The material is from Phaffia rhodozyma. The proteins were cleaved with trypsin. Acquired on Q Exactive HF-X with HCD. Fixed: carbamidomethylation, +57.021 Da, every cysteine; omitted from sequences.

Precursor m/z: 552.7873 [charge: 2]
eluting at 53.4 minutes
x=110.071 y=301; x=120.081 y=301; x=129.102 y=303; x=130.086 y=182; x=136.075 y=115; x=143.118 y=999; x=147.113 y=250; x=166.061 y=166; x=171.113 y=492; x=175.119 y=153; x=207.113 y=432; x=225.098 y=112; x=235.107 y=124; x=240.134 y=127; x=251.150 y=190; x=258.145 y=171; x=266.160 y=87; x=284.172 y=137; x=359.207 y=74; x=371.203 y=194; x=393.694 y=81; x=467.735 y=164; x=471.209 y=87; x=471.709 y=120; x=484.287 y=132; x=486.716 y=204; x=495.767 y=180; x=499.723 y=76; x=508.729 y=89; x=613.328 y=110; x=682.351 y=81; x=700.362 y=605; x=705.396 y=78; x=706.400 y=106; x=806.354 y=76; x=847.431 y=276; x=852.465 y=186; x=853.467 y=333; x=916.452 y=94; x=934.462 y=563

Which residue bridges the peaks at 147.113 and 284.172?
For a gap of 137.059, the match is histidine (H), with residue mass 137.059.

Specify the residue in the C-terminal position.
Lysine (K).

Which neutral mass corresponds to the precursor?
The value is 1103.560 Da, the product of (m/z − 1.00728) and 2.

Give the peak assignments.
y_1 +K = 147.113 | y_2 +H = 284.172 | y_3 +S = 371.203 | y_4 +L = 484.287 | y_5 +E = 613.328 | y_6 +S = 700.362 | y_7 +F = 847.431 | y_8 +S = 934.462 | y_8^2 = 467.735 | b_2 +GL = 171.113 | b_3 +S = 258.145 | y_1-H2O = 129.102 | y_1-NH3 = 130.086 | y_2-H2O = 266.160 | y_6-H2O = 682.351 | y_8-H2O = 916.452 | b_3-H2O = 240.134 | a_2 = 143.118 | int. SF-CO = 207.113 | int. SH = 225.098 | int. SF = 235.107 | imm H = 110.071 | imm F = 120.081

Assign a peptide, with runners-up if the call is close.
GLSFSELSHK 99%

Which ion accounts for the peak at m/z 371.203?
m/z 371.203 is due to y_3, that is, the last 3 residues (SHK), charge 1+.

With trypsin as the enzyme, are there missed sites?
Missed cleavages: none.